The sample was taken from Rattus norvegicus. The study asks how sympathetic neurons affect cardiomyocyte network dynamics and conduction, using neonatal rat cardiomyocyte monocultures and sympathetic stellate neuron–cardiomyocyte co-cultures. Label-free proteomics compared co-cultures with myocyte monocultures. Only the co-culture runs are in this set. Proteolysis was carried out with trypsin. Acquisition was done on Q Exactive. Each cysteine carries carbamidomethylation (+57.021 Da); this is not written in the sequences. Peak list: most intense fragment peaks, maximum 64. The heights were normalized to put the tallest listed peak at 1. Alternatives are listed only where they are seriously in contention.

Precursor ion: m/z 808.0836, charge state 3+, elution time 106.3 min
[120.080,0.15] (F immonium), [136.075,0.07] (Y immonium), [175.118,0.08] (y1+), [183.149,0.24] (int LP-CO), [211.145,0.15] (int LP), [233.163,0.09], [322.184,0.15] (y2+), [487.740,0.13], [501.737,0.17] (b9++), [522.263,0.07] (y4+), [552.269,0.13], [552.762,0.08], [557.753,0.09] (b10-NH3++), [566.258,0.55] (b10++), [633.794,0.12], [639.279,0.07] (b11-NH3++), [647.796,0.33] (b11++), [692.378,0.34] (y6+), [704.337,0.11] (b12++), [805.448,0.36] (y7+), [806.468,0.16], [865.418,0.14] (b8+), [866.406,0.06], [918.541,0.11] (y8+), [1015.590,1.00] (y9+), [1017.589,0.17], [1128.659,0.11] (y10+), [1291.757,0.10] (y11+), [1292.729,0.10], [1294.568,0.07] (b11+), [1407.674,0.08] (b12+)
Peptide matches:
1. IANDHSLNHEYLPILGLAEFR | 99%
Mods: none; Mass error: -6.2 ppm; Intensity explained: 81%; Backbone bonds with an ion: 11 of 20; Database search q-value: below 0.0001; From protein: Aspartate aminotransferase, cytoplasmic (Got1, P13221); Residues: 61-81; Order not shown by the fragments: I1-N8, G16-L17, A18-E19